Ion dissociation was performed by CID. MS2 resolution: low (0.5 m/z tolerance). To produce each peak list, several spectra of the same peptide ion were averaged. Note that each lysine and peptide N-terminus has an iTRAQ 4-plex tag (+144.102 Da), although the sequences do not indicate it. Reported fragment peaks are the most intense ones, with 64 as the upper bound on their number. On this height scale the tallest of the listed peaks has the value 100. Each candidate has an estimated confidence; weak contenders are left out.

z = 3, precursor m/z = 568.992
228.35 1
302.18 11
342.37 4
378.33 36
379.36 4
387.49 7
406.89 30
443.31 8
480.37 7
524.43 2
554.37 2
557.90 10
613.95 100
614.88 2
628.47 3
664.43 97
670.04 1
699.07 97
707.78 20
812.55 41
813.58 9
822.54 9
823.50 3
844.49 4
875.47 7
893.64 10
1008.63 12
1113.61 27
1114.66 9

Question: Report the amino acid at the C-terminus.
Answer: K = lysine.

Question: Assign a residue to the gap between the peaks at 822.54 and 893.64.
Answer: Difference 71.10, in line with alanine (A) (residue mass 71.04).

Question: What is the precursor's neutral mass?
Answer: 1703.954 Da [(m/z − 1.00728) × 3].

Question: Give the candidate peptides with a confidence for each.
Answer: LEIQAIADDITSK, 99%

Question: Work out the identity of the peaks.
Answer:
m/z 378.33: y_2
m/z 822.54: y_6
m/z 893.64: y_7
m/z 387.49: b_2
m/z 628.47: b_4
m/z 812.55: b_6
m/z 406.89: b_6²⁺
m/z 1113.61: b_9
m/z 613.95: b_10²⁺
m/z 664.43: b_11²⁺
m/z 875.47: y_7-H2O
m/z 699.07: b_12-H2O²⁺
m/z 707.78: b_12²⁺ or y_5
m/z 379.36: y_2 isotope
m/z 813.58: b_6 isotope
m/z 823.50: y_6 isotope
m/z 1114.66: b_9 isotope

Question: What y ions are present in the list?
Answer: y2, y6 and y7.